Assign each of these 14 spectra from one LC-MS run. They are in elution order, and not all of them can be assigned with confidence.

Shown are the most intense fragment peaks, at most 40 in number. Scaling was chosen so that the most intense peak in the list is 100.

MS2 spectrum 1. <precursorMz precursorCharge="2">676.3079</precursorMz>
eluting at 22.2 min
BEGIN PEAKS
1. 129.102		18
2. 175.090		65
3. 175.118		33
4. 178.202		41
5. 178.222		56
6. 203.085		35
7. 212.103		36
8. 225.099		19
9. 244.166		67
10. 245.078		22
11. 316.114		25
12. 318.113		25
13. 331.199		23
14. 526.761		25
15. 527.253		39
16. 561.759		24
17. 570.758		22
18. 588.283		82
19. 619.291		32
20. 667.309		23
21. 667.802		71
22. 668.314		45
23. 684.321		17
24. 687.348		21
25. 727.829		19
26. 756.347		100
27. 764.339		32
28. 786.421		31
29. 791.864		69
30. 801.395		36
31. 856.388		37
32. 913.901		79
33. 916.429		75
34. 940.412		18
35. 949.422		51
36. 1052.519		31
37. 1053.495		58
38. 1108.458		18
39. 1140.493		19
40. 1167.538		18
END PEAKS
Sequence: NPSHN(+0.98)NVPC(+57.02)SPK [90%]; else NPSHNN(+0.98)VPC(+57.02)SPK [5%]
Identified fragments under the best match: 129.102 y1-H2O, 212.103 b2, 225.099 internal-SH, 244.166 y2, 331.199 y3, 527.253 y9 2+, 561.759 y10-H2O 2+, 570.758 y10 2+, 588.283 y5, 619.291 y11 2+, 667.309 p-H2O 2+, 667.802 p-NH3 2+, 687.348 y6, 764.339 b7, 801.395 y7, 916.429 y8, 1053.495 y9, 1108.458 b10, 1140.493 y10

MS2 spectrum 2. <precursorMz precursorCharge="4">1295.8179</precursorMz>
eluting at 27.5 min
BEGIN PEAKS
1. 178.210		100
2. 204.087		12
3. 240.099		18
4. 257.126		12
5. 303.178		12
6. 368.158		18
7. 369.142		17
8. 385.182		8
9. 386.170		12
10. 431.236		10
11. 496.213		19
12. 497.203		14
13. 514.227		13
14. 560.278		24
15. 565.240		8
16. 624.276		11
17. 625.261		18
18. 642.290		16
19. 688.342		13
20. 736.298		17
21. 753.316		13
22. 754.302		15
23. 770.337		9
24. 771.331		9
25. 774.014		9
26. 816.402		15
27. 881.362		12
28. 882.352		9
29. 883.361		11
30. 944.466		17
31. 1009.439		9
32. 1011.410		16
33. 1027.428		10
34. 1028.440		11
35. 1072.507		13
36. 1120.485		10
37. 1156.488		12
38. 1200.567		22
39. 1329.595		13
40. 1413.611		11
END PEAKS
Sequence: EQQQEQQQEQEQEQQQEQQQQQEQQQEQQQEQQQQQEQQR selected as M+1 [85%]
Identified fragments: 240.099 b2-H2O, 257.126 internal-QQ, 303.178 y2, 368.158 b3-H2O, 369.142 b3-NH3, 385.182 internal-QQQ, 386.170 b3, 431.236 y3, 496.213 b4-H2O, 497.203 b4-NH3, 514.227 b4, 560.278 y4, 625.261 b5-H2O, 688.342 y5, 753.316 b6-H2O, 754.302 b6-NH3, 771.331 b6, 816.402 y6, 881.362 b7-H2O, 882.352 b7-NH3, 883.361 b7-NH3 isotope, 944.466 y7, 1009.439 b8-H2O, 1027.428 b8, 1028.440 b8 isotope, 1072.507 y8, 1156.488 b9, 1200.567 y9, 1329.595 y10, 1413.611 b11

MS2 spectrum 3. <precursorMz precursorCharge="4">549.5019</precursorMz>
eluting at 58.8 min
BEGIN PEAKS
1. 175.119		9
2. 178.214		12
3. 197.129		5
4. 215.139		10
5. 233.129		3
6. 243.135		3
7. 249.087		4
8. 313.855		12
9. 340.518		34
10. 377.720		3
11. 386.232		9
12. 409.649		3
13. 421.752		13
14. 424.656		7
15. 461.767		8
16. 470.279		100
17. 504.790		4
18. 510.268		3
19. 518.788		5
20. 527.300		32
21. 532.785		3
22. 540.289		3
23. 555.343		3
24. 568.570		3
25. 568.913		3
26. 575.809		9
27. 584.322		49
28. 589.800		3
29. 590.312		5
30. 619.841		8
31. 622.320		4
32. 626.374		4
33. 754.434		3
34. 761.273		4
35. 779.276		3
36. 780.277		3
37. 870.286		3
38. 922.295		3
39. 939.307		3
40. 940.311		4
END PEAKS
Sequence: EILSVDC(+57.02)SANNPAQAQLRR, carrying an iron(III) ion in place of three protons (+52.911 Da) at an undetermined site [90%]
Identified fragments: 175.119 y1, 215.139 y5 3+, 243.135 b2, 313.855 y8 3+, 377.720 y6-NH3 2+, 386.232 y6 2+, 421.752 y7 2+, 461.767 y8-NH3 2+, 470.279 y8 2+, 518.788 y9-NH3 2+, 527.300 y9 2+, 555.343 y4-NH3, 575.809 y10-NH3 2+, 584.322 y10 2+, 619.841 y11 2+, 626.374 y5-NH3, 754.434 y6-NH3, 870.286 b7, 939.307 b8-H2O, 940.311 b8-H2O isotope

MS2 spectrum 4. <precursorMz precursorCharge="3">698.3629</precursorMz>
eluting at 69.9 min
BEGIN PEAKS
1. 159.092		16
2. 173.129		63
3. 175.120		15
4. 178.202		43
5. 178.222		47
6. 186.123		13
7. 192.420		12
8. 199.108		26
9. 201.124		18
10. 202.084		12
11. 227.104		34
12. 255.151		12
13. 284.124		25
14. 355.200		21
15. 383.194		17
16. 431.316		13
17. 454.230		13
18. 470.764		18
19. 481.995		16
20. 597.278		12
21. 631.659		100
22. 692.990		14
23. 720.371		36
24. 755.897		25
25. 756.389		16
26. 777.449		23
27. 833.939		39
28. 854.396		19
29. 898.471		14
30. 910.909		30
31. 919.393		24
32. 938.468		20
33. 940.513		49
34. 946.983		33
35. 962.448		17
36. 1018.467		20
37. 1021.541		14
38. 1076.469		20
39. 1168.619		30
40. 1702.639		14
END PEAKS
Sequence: SLPEGVAN(+0.98)GVEVYSTKINSK [85%]
Identified fragments: 173.129 a2, 201.124 b2, 284.124 internal-PEG, 383.194 internal-PEGV, 454.230 internal-PEGVA, 470.764 y8 2+, 631.659 y18 3+, 720.371 y13 2+, 755.897 y14 2+, 777.449 y7, 833.939 y16 2+, 898.471 y17 2+, 938.468 y18-NH3 2+, 940.513 y8, 946.983 y18 2+, 1168.619 y10

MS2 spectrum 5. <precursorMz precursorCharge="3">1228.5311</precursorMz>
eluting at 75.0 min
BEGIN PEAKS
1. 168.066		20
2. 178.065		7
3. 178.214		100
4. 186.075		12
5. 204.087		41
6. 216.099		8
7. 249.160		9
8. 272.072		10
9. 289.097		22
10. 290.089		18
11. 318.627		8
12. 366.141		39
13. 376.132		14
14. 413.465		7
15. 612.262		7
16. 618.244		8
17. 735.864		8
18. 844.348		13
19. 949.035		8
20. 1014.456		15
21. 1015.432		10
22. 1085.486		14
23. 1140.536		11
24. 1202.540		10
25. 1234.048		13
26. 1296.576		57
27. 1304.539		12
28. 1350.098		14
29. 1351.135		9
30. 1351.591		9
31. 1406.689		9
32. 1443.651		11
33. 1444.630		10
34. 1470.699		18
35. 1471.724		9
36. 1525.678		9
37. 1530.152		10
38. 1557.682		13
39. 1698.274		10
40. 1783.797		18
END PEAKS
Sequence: C(+57.02)QSWSSM(+15.99)TPHWHEKTPENFPNAGLTMNYC(+57.02)R selected as M+1 [60%]; else C(+57.02)QSW(+15.99)SSMTPHWHEKTPENFPNAGLTMNYC(+57.02)R selected as M+1 [25%]
Identified fragments under the best match: 272.072 b2-NH3, 289.097 b2, 376.132 b3, 612.262 y4, 844.348 y6, 1014.456 y8, 1085.486 y9, 1296.576 y11, 1350.098 y22 2+, 1443.651 y12, 1557.682 y13, 1783.797 y15

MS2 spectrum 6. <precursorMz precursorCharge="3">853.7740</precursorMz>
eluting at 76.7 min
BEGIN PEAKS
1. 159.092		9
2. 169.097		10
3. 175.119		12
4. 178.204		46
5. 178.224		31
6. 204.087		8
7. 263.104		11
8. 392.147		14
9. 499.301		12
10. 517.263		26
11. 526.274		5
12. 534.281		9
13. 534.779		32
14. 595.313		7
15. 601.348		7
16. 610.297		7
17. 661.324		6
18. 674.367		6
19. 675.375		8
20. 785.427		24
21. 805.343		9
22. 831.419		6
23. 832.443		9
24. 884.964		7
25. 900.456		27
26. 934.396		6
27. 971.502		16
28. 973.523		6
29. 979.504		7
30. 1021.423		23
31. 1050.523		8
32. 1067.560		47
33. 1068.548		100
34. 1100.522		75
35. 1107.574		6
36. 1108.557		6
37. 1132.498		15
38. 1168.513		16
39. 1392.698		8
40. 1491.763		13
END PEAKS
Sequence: TKTETITGFQVDAVPAN(+0.98)GQTPVQR [99%]
Identified fragments: 169.097 internal-PA, 175.119 y1, 499.301 y4, 534.779 y10 2+, 595.313 b11-NH3 2+, 661.324 b12 2+, 674.367 b6, 785.427 y7, 832.443 b8, 900.456 y8, 971.502 y9, 979.504 b9, 1050.523 y20 2+, 1068.548 y10, 1107.574 b10, 1392.698 b13, 1491.763 b14

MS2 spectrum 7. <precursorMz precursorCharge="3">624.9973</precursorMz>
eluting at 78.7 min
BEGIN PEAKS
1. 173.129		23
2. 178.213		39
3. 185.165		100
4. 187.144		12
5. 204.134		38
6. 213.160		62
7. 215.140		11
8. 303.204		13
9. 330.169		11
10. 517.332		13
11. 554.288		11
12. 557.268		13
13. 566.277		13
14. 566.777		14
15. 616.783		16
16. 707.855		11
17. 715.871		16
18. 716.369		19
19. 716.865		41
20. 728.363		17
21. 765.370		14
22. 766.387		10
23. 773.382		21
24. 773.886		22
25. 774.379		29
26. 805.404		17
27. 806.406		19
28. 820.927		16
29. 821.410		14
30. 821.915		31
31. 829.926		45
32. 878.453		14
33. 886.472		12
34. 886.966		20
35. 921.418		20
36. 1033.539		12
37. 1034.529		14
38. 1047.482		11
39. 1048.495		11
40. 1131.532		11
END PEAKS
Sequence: VLLDGVQNPRPEDLVGK and an aluminium ion in place of three protons (+23.958 Da), position not fixed by the fragments [40%]
Identified fragments: 185.165 a2, 204.134 y2, 213.160 b2, 303.204 y3, 566.277 y10-NH3 2+, 566.777 y10-NH3 2+ isotope, 707.855 y13-H2O 2+, 716.865 y13 2+, 765.370 y14-H2O 2+, 774.379 y14 2+, 821.915 y15-H2O 2+, 878.453 y16-H2O 2+, 1034.529 y9, 1131.532 y10-NH3

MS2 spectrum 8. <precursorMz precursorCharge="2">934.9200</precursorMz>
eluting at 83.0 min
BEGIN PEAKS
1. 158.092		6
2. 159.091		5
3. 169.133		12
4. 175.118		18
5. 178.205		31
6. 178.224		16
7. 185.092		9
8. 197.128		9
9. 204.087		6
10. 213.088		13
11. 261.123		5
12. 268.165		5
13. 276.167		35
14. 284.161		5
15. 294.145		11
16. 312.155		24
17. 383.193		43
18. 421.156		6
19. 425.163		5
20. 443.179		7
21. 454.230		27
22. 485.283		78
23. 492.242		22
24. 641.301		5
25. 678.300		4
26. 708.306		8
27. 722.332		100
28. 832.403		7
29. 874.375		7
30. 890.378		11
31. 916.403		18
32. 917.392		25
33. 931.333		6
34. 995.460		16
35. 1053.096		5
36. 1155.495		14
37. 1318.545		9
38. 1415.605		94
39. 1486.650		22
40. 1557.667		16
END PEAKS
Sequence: DPVAAPYC(+57.02)YTMDPNVR [99%]
Identified fragments: 158.092 y1-NH3, 169.133 internal-PV-CO, 175.118 y1, 185.092 a2, 197.128 internal-PV, 213.088 b2, 261.123 internal-PY, 268.165 internal-PVA, 284.161 a3, 294.145 b3-H2O, 312.155 b3, 383.193 b4, 421.156 internal-PYC(+57.02), 454.230 b5, 485.283 y4, 708.306 y11 2+, 832.403 y7, 874.375 b8, 995.460 y8, 1155.495 y9, 1318.545 y10, 1415.605 y11, 1486.650 y12, 1557.667 y13

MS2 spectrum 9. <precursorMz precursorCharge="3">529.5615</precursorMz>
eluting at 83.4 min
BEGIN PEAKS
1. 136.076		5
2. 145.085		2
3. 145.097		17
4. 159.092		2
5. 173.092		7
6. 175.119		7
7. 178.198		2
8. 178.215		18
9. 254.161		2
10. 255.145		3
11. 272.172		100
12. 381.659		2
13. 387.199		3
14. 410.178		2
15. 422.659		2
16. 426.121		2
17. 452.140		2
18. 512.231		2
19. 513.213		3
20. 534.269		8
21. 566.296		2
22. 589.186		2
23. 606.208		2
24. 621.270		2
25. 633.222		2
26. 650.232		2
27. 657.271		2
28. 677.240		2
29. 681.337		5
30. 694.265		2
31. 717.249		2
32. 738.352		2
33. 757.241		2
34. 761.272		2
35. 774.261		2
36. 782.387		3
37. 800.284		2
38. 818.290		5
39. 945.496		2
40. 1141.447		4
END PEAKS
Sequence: TATSEYQTFFDPR + an aluminium ion in place of three protons (+23.958 Da) (site open) [90%]
Identified fragments: 136.076 imm. Y, 145.097 a2, 173.092 b2, 175.119 y1, 254.161 y2-H2O, 255.145 y2-NH3, 272.172 y2, 387.199 y3, 534.269 y4, 657.271 y10 2+, 677.240 b6, 681.337 y5, 782.387 y6

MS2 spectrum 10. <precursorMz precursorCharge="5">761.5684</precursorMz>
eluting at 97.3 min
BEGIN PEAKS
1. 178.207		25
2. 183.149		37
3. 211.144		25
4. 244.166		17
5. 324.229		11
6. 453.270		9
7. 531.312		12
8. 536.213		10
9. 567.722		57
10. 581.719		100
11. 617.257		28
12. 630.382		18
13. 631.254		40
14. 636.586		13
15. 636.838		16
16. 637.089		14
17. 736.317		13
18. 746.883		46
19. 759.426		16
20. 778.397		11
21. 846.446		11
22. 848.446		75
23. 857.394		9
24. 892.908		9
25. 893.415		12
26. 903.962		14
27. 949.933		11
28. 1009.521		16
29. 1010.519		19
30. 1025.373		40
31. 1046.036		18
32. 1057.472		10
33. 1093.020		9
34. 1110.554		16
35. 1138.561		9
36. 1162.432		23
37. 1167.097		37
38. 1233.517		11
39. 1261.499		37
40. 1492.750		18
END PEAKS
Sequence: C(+39.99)SFTKEEC(+57.02)HVPILEANVDAKPEKESYEVGDVLK [65%]
Identified fragments: 183.149 internal-PI-CO, 211.144 internal-PI, 324.229 internal-PIL, 453.270 internal-PILE, 531.312 y5, 581.719 b9 2+, 630.382 y6, 631.254 b10 2+, 736.317 b12 2+, 746.883 y13 2+, 759.426 y7, 778.397 y21 3+, 846.446 y15 2+, 848.446 y23 3+, 892.908 b15 2+, 893.415 b15 2+ isotope, 903.962 y16 2+, 949.933 b16 2+, 1009.521 y9, 1010.519 y18 2+, 1025.373 b8, 1046.036 y19 2+, 1110.554 y20 2+, 1138.561 y10, 1162.432 b9, 1167.097 y21 2+, 1261.499 b10, 1492.750 y13

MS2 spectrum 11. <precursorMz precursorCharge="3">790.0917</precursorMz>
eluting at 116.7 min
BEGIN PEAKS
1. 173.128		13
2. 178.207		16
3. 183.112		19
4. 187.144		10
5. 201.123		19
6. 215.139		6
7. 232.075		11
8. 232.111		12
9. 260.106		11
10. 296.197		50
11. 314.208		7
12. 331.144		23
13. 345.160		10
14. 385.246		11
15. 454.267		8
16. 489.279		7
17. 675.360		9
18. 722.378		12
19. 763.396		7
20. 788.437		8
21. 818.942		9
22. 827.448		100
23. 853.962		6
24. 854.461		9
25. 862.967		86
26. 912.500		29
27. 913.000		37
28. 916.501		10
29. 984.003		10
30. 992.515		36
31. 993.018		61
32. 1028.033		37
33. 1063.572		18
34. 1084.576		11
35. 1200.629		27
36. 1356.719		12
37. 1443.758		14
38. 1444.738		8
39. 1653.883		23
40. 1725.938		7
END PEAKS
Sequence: VTLAC(+57.02)VAPLSGVHFQLWRGEK [75%]
Identified fragments: 173.128 a2, 183.112 b2-H2O, 187.144 internal-TL-CO, 201.123 b2, 215.139 internal-TL, 232.075 internal-AC(+57.02), 232.111 internal-C(+57.02)V-CO, 260.106 internal-C(+57.02)V, 296.197 b3-H2O, 314.208 b3, 331.144 internal-AC(+57.02)V, 345.160 internal-LAC(+57.02), 385.246 b4, 454.267 internal-PLSGV, 489.279 y4, 675.360 y5, 722.378 y12 2+, 788.437 y6, 818.942 y14-NH3 2+, 827.448 y14 2+, 853.962 y15-H2O 2+, 854.461 y15-NH3 2+, 862.967 y15 2+, 912.500 y16 2+, 913.000 y16 2+ isotope, 916.501 y7, 984.003 y17-NH3 2+, 992.515 y17 2+, 993.018 y17 2+ isotope, 1028.033 y18 2+, 1063.572 y8, 1084.576 y19 2+, 1200.629 y9, 1356.719 y11, 1443.758 y12, 1653.883 y14

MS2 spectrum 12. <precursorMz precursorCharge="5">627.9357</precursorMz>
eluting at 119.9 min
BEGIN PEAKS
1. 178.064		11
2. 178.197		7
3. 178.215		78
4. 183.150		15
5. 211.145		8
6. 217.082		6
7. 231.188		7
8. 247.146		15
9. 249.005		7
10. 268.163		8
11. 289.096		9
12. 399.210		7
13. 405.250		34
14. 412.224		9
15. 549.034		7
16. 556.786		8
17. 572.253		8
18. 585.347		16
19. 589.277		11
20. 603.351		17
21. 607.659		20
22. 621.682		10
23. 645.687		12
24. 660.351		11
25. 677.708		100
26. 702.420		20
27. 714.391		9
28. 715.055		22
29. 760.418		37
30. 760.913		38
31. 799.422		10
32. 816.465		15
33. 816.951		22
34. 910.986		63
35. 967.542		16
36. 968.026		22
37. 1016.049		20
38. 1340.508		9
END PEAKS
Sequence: KIYPTVNC(+57.02)QPLGMISLMKRPPGFSPFR selected as M+1 [90%]
Identified fragments: 183.150 internal-PL-CO, 211.145 internal-PL, 289.096 internal-C(+57.02)Q, 399.210 internal-PLGM, 405.250 b3, 572.253 internal-PTVNC(+57.02), 585.347 b5-H2O, 603.351 b5, 607.659 y16 3+, 660.351 y11 2+, 677.708 y18 3+, 702.420 b6, 760.418 y13 2+, 760.913 y13 2+ isotope, 799.422 b7-NH3, 816.465 b7, 816.951 y14 2+, 910.986 y16 2+, 967.542 y17 2+, 1016.049 y18 2+

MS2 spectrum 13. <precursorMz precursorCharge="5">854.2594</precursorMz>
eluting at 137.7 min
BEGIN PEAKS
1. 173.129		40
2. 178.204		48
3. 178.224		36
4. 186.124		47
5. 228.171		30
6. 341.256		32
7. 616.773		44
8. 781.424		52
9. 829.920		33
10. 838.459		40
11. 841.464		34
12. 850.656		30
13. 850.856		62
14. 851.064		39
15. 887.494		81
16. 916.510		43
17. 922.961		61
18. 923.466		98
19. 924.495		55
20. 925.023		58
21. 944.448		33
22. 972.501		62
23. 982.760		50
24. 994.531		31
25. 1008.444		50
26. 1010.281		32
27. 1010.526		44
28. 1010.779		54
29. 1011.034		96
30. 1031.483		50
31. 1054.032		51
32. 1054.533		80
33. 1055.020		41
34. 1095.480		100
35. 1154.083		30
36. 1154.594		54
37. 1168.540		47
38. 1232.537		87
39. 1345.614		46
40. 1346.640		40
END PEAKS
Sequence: KVLLDGVQNPRPEDLVGKSLYVSVTVILHSGSDM(+15.99)VQAER selected as M+2 [90%]
Identified fragments: 228.171 b2, 341.256 b3, 616.773 y11 2+, 781.424 b14 2+, 829.920 y15 2+, 887.494 b16 2+, 922.961 y17 2+, 923.466 y17 2+ isotope, 944.448 y9-CH4SO, 972.501 y18 2+, 1008.444 y9, 1031.483 y10-CH4SO, 1054.032 y19 2+, 1054.533 y19 2+ isotope, 1095.480 y10, 1154.083 y21 2+, 1154.594 y21 2+ isotope, 1168.540 y11-CH4SO, 1232.537 y11, 1345.614 y12

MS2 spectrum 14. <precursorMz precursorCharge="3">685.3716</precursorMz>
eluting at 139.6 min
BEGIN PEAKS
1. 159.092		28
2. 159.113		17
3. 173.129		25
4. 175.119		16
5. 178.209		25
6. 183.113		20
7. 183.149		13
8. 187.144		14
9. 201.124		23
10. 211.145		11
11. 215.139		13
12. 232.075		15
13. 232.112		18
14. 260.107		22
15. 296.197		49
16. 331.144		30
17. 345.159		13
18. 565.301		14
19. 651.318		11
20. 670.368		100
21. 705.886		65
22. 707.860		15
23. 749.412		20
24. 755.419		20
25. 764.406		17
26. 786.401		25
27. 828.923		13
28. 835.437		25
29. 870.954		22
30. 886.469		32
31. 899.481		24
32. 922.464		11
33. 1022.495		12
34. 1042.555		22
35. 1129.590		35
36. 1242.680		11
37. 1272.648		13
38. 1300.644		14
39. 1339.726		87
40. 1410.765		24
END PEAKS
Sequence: VTLAC(+57.02)VAPLSGVHFQLWR [75%]
Identified fragments: 159.092 imm. W, 173.129 a2, 175.119 y1, 183.113 b2-H2O, 183.149 internal-PL-CO, 187.144 internal-TL-CO, 201.124 b2, 211.145 internal-PL, 215.139 internal-TL, 232.075 internal-AC(+57.02), 232.112 internal-C(+57.02)V-CO, 260.107 internal-C(+57.02)V, 296.197 b3-H2O, 331.144 internal-AC(+57.02)V, 345.159 internal-LAC(+57.02), 565.301 y9 2+, 670.368 y11 2+, 705.886 y12 2+, 749.412 y5, 755.419 y13 2+, 835.437 y14 2+, 870.954 y15 2+, 886.469 y6, 1042.555 y8, 1129.590 y9, 1242.680 y10, 1339.726 y11, 1410.765 y12

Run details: organism=Macaca mulatta. Recorded for this sample: material: depleted plasma; health: cortical injury of primary motor cortex; time: 14 days after injury (before second infusion). Digestion protease: trypsin. Which instrument and fragmentation? Orbitrap Fusion Lumos and HCD.